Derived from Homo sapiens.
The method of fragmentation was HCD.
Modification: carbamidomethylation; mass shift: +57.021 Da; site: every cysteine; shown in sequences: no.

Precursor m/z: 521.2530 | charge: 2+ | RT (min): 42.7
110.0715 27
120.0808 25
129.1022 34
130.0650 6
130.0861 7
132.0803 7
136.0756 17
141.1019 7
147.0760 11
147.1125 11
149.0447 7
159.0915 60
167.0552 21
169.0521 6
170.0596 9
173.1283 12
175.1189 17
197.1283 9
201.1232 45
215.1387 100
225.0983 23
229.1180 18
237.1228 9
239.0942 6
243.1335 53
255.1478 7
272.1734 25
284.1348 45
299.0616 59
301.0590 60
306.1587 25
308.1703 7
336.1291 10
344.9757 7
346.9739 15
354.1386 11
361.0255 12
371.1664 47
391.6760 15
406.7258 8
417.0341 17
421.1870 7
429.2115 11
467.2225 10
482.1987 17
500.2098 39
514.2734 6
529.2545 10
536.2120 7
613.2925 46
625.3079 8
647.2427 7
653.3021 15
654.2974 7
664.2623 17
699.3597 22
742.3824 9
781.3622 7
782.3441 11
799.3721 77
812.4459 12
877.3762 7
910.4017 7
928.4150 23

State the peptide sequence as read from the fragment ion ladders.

The precursor at m/z 521.2530, charge 2+, has a neutral mass of 1040.491 Da.

Starting from water plus a proton (19.018), the y series reads from the C-terminus:
y1 147.0760: +128.0582 = Q
y2 284.1348: +137.0588 = H
y3 371.1664: +87.0316 = S
y4 500.2098: +129.0434 = E
y5 613.2925: +113.0827 = L/I
y6 799.3721: +186.0796 = W
y7 928.4150: +129.0429 = E
Final y -> MH+: 113.08 = L/I

Here is the b series, read from the N-terminus and starting from a proton (1.007):
b2 243.1335: +242.1262 = possibly E + L/I, or K + N
b3 429.2115: +186.0780 = W

Calculated mass 1040.493 Da; matched peptide IEWLESHQ. The mass differences alone cannot distinguish L from I.

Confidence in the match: 0.99
Assignments: {"215.1387": "a2+", "799.3721": "y6+", "159.0915": "imm. W", "243.1335": "b2+", "371.1664": "y3+", "613.2925": "y5+", "284.1348": "y2+", "500.2098": "y4+", "110.0715": "imm. H", "225.0983": "int. SH", "928.4150": "y7+", "482.1987": "y4-H2O+", "391.6760": "y6-NH3++", "354.1386": "y3-NH3+", "782.3441": "y6-NH3+", "429.2115": "b3+", "147.0760": "y1+", "467.2225": "int. LESH", "781.3622": "y6-H2O+", "910.4017": "y7-H2O+"}